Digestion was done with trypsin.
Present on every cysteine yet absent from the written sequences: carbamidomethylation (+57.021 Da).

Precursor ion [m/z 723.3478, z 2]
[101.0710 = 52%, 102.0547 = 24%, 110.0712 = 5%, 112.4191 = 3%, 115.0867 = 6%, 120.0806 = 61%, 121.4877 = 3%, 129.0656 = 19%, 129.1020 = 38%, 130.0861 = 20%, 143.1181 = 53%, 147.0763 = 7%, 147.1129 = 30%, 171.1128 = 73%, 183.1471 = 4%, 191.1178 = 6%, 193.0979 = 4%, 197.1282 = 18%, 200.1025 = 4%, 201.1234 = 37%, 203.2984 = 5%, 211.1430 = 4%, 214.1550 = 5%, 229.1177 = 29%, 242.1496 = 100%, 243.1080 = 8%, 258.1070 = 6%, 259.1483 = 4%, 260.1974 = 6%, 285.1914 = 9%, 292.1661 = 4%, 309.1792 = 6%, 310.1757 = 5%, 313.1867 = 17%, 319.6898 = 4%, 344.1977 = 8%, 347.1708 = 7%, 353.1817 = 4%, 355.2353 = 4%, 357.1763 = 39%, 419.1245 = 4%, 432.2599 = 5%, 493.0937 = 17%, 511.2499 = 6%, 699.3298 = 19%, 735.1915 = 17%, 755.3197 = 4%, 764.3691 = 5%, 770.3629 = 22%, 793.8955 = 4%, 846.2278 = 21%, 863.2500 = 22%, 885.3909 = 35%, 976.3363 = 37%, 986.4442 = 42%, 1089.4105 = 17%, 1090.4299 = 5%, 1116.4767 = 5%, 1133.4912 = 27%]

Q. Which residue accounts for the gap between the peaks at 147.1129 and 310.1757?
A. Gap of 163.0628 observed, consistent with residue mass 163.0633 for tyrosine (Y).

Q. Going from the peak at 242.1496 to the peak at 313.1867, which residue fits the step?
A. Delta = 71.0371; match: alanine (A) (residue mass 71.0371).

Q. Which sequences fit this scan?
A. GLAAFTN[Deamidated]ASTNSYK [very strong]

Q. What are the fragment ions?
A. imm. F = 120.0806, y1-H2O = 129.1020, y1-NH3 = 130.0861, a2 = 143.1181, y1 = 147.1129, b2 = 171.1128, a3 = 214.1550, b3 = 242.1496, a4 = 285.1914, y2-H2O = 292.1661, y2 = 310.1757, b4 = 313.1867, y4 = 511.2499, y6 = 699.3298, y7 = 770.3629, y8 = 885.3909, y9 = 986.4442, y10-NH3 = 1116.4767